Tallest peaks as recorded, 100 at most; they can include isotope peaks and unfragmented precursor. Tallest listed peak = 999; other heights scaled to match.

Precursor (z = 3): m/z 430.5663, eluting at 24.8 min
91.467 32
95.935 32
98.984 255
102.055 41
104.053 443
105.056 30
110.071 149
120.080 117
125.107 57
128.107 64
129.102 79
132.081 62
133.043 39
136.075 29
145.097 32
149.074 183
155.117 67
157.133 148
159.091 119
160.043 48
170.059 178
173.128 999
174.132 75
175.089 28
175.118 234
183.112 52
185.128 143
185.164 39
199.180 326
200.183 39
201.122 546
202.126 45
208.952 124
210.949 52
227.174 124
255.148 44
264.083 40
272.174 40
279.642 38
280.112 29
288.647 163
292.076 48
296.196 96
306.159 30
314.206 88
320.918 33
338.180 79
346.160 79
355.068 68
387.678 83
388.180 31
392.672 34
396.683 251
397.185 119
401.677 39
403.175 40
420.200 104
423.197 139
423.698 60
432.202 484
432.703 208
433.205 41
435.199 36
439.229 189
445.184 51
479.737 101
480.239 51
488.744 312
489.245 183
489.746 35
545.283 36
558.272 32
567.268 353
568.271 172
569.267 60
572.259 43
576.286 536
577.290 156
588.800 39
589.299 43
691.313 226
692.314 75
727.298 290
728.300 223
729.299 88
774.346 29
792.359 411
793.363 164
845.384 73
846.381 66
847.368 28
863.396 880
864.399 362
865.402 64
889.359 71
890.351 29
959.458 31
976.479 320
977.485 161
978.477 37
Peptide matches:
1. LSIIATDHTYR (prob. 99%)
Modified residues: none
Molecular formula: C57H92N16O18
Calculated monoisotopic mass: 1288.6776 Da
Explained intensity: 69%
Backbone bonds with an ion: 10 of 10
Protein's organism: Homo sapiens
Measured neutral mass: 1288.677 Da
Order taken from the database: none
Assigned peaks:
* 175.118 = y1
* 338.180 = y2
* 439.229 = y3
* 576.286 = y4
* 288.647 = y4(2+)
* 691.313 = y5
* 346.160 = y5(2+)
* 792.359 = y6
* 396.683 = y6(2+)
* 863.396 = y7
* 432.202 = y7(2+)
* 976.479 = y8
* 488.744 = y8(2+)
* 545.283 = y9(2+)
* 588.800 = y10(2+)
* 201.122 = b2
* 314.206 = b3
* 558.272 = y4-18
* 279.642 = y4-18(2+)
* 774.346 = y6-18
* 387.678 = y6-18(2+)
* 845.384 = y7-18
* 423.197 = y7-18(2+)
* 959.458 = y8-17
* 479.737 = y8-18(2+)
* 183.112 = b2-18
* 296.196 = b3-18
* 173.128 = a2
* 157.133 = int. IA-28
* 185.128 = int. IA
* 199.180 = int. II-28
* 227.174 = int. II
* 110.071 = immonium H
* 136.075 = immonium Y
* 174.132 = a2 iso1
* 200.183 = int. II-28 iso1
* 202.126 = b2 iso1
* 388.180 = y6-18(2+) iso1
* 397.185 = y6(2+) iso1
* 423.698 = y7-18(2+) iso1
* 432.703 = y7(2+) iso1
* 433.205 = y7(2+) iso2
* 480.239 = y8-18(2+) iso1
* 489.245 = y8(2+) iso1
* 489.746 = y8(2+) iso2
* 577.290 = y4 iso1
* 589.299 = y10(2+) iso1
* 692.314 = y5 iso1
* 793.363 = y6 iso1
* 846.381 = y7-18 iso1
* 864.399 = y7 iso1
* 865.402 = y7 iso2
* 977.485 = y8 iso1

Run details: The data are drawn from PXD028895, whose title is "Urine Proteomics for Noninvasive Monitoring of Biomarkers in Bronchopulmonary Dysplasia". The sample was taken from Homo sapiens. Sample conditions: material: urine; time: within 72 hours of birth; extract: MStern Blotting tryptic digest. Digestion of the proteins employed trypsin. Tandem mass spectra were obtained on Q Exactive by means of HCD fragmentation.